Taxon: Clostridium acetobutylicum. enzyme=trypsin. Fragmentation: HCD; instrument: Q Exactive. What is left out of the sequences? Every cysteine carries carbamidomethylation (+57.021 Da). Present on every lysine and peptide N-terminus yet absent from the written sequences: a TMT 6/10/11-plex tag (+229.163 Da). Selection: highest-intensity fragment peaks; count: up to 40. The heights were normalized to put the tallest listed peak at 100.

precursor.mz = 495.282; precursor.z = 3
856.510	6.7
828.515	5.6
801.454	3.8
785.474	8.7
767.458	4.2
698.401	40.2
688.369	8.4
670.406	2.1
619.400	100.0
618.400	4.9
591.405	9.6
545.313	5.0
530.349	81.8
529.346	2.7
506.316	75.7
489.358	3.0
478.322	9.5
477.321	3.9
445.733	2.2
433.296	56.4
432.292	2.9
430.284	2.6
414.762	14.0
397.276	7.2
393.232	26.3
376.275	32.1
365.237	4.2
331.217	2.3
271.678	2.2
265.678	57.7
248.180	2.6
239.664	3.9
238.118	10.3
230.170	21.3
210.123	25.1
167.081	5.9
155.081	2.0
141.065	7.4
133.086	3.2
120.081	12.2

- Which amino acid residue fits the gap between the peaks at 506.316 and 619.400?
  The separation is 113.084, consistent with leucine or isoleucine (L/I) at residue mass 113.084.

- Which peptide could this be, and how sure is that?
  YIIPS[+79.9663]APGK
P(correct): 0.99

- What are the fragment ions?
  {"155.081": "internal PG", "230.170": "tag ion", "265.678": "y(3)++", "365.237": "a(1)", "376.275": "y(1)", "393.232": "b(1)", "433.296": "y(2)", "478.322": "a(2)", "506.316": "b(2)", "530.349": "y(3)", "591.405": "a(3)", "619.400": "b(3)", "670.406": "y(5)-H3PO4", "767.458": "y(6)-H3PO4", "785.474": "b(5)-H3PO4", "856.510": "b(6)-H3PO4"}

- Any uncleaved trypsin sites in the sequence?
  None.